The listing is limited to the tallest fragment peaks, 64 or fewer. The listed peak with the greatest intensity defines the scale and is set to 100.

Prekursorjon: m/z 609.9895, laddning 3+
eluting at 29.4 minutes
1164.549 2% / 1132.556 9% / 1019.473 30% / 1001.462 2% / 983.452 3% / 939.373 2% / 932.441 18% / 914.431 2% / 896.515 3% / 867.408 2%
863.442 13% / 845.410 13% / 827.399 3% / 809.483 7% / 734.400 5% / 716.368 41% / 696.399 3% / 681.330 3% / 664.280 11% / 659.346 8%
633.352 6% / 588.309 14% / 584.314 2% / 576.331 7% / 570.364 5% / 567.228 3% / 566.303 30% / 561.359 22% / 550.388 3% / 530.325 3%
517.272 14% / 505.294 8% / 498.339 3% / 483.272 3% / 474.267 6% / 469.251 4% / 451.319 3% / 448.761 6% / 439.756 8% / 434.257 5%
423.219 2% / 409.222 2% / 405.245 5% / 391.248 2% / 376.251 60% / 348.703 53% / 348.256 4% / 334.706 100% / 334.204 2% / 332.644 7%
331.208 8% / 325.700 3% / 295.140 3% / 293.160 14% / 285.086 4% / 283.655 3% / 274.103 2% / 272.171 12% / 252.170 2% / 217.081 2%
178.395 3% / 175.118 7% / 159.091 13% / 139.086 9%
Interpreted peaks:
mz,ion
175.118,y1
331.208,y3
517.272,y5
588.309,y6
659.346,y7
716.368,y8
845.410,y9
932.441,y10
1019.473,y11
1132.556,y12
376.251,b1
530.325,b3
696.399,b5
809.483,b6
896.515,b7
827.399,y9-H2O
914.431,y10-H2O
1001.462,y11-H2O
348.256,a1
274.103,internal-SEG
Likeliest peptide: [TMTpro]-APGS[Dehydrated]PLSSEGAAGEGVR
Confidence: 0.90
Modified residues: a TMTpro tag on the N-terminus and dehydration on S4; Elemental formula: C71[13C]7H127N21[15N]2O27; Calculated mass: 1826.9447 Da; Precursor error: +1.1 ppm; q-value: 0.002; Source protein: CapZ-interacting protein (RCSD1, Q6JBY9); Species: Homo sapiens; Precursor neutral mass: 1826.947 Da; Stretches of unproven order: P2-G3, S4-P5, G13-E14, G15-V16

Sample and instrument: Taxonomy: Homo sapiens. Recorded for this sample: extract: phosphopeptide enrichment (Fe-NTA). Digestion was done with trypsin. Precursors were fragmented using HCD; instrument: Orbitrap Fusion Lumos.